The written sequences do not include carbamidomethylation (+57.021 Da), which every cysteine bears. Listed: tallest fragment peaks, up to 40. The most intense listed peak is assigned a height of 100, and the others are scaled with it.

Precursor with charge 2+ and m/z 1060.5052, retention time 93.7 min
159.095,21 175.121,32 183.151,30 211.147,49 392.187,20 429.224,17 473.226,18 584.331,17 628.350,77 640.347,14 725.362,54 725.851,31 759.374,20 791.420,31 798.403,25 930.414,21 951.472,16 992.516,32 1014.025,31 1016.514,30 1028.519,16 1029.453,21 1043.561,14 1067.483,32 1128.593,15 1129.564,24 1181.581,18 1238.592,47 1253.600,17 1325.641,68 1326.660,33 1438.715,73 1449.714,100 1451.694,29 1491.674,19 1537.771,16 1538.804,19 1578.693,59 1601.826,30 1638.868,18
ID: SMPLISSTCDMVSAAYASTK
How sure: 0.90
Modifications: only the fixed ones
Precursor mass error: +15.2 ppm
Observed mass: 2118.996 Da
Residues the ladder does not order: S1-M2, P3-L4, S7-D10, M11-V12, S13-A14, A15-K20
Peak assignments:
mz,ion
429.224,b4
640.347,y6
798.403,y8
951.472,y18 2+
1028.519,y10
1491.674,y14
1578.693,y15

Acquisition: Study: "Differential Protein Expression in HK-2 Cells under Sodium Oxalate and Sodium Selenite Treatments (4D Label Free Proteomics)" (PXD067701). Sample: Homo sapiens. Proteolysis: trypsin. Spectra were acquired by HCD fragmentation; the instrument was Q Exactive.